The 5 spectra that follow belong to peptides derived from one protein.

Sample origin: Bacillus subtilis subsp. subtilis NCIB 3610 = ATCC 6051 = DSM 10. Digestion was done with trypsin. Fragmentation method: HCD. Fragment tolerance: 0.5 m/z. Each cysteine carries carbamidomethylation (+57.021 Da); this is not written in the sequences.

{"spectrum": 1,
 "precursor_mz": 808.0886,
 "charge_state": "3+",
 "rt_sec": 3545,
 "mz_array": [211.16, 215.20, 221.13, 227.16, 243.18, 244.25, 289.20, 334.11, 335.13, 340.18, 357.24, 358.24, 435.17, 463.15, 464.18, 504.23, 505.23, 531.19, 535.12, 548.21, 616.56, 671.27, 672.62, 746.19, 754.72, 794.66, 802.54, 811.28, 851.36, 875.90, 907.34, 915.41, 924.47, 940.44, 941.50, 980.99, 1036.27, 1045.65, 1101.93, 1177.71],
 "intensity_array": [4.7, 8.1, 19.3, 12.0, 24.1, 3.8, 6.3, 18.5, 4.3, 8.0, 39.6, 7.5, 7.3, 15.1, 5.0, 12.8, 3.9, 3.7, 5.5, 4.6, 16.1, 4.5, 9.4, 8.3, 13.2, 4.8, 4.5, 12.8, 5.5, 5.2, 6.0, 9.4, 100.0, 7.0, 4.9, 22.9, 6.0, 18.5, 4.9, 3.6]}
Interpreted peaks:
357.24 y3
504.23 y4
940.44 y7
754.72 y12 2+
811.28 y13 2+
875.90 y14 2+
924.47 y15 2+
616.56 y15 3+
980.99 y16 2+
221.13 b2
334.11 b3
463.15 b4
915.41 b8
243.18 y2-NH3
340.18 y3-NH3
435.17 a4
548.21 a5
358.24 y3 isotope
464.18 b4 isotope
505.23 y4 isotope
941.50 y7 isotope
Best hit: GYIELPELSEDHVWHLFPIK, 99%

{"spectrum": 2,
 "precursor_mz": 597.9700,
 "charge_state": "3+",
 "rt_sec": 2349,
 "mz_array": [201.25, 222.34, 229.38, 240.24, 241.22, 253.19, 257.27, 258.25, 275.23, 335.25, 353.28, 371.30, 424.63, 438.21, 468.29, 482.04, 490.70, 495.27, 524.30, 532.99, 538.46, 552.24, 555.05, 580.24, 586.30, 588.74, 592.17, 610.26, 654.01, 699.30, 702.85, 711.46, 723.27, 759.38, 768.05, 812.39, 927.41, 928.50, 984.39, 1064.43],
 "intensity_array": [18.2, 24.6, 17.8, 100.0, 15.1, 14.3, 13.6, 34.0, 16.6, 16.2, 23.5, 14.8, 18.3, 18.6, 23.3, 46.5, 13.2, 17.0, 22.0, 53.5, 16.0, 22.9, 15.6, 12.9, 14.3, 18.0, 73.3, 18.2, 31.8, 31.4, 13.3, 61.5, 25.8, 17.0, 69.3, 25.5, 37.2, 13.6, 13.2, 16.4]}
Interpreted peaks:
275.23 y2
438.21 y3
552.24 y4
699.30 y5
812.39 y6
927.41 y7
1064.43 y8
532.99 y8 2+
654.01 y10 2+
711.46 y11 2+
768.05 y12 2+
555.05 y13 3+
258.25 b2
371.30 b3
490.70 b8 2+
353.28 b3-H2O
468.29 b4-H2O
538.46 b9-H2O 2+
592.17 precursor-H2O 3+
928.50 y7 isotope
Best hit: EKIDIEHDLFNYQK, 99%

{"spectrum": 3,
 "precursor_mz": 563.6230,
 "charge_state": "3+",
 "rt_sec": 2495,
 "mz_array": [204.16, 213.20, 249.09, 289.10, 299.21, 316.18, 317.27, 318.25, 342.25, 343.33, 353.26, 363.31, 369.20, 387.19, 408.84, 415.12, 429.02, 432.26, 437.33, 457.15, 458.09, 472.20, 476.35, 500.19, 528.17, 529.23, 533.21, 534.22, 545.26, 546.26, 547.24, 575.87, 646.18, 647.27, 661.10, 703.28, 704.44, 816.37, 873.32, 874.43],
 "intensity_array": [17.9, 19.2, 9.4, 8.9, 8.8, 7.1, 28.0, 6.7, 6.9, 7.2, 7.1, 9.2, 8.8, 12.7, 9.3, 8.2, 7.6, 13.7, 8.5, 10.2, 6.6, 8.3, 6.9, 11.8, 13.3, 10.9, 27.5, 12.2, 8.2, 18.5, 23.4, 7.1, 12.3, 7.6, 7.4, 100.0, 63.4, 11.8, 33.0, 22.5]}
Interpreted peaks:
204.16 y2
317.27 y3
432.26 y4
533.21 y5
646.18 y6
703.28 y7
408.84 y8 2+
213.20 b2
342.25 b3
457.15 b4
528.17 b5
299.21 y3-H2O
415.12 y4-NH3
500.19 a5
437.33 y9 2+ or b8 2+
816.37 y8 or b7
873.32 b8 or y9
534.22 y5 isotope
Best hit: VIEDACQGIGLTDLGK, 99%

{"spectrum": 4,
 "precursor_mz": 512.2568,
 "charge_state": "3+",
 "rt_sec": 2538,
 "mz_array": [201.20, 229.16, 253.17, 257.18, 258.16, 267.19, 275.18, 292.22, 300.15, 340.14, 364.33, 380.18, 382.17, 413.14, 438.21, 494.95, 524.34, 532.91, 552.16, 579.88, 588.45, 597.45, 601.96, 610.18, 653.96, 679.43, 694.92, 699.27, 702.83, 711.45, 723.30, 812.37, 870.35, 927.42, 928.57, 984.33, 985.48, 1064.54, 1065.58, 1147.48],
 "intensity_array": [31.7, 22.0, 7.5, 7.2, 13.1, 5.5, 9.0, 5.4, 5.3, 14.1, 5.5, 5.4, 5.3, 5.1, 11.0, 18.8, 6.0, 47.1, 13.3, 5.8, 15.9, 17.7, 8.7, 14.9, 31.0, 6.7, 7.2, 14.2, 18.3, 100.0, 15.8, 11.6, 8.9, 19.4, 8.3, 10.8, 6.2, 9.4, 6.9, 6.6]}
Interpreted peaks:
275.18 y2
438.21 y3
552.16 y4
699.27 y5
812.37 y6
927.42 y7
1064.54 y8
532.91 y8 2+
597.45 y9 2+
653.96 y10 2+
711.45 y11 2+
229.16 b2
723.30 b6
694.92 b11 2+
257.18 y2-H2O
258.16 y2-NH3
588.45 y9-H2O 2+
201.20 a2
702.83 y11-NH3 2+ or y11-H2O 2+
928.57 y7 isotope
1065.58 y8 isotope
Best hit: IDIEHDLFNYQK, 99%

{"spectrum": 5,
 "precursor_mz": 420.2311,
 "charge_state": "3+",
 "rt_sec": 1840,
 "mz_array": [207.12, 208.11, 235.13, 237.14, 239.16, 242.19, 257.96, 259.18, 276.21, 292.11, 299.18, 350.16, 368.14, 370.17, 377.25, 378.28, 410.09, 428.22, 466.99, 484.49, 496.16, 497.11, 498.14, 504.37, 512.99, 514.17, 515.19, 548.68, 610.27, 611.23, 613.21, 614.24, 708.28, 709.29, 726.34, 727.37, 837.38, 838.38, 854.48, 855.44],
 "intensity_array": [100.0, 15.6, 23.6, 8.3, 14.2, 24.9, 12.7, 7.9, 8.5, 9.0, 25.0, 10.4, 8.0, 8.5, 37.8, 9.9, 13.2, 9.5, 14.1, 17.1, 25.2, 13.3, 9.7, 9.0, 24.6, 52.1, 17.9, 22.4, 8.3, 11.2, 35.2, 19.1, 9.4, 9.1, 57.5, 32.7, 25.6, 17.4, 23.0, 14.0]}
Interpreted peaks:
276.21 y2
377.25 y3
514.17 y4
613.21 y5
726.34 y6
854.48 y7
428.22 y7 2+
484.49 y8 2+
512.99 y9 2+
235.13 b2
292.11 b3
496.16 y4-H2O
207.12 a2
378.28 y3 isotope
515.19 y4 isotope
727.37 y6 isotope
855.44 y7 isotope
Best hit: YAGLQLVHTEK, 99%

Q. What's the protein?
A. 3-oxo-glucose-6-phosphate:glutamate aminotransferase (ntdA, O07566).

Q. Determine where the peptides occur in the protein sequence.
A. EKIDIEHDLFNYQK (47-60), IDIEHDLFNYQK (49-60), VIEDACQGIGLTDLGK (219-234), GYIELPELSEDHVWHLFPIK (335-354), YAGLQLVHTEK (395-405).

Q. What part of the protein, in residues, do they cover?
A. Coverage 14% (61/441 residues).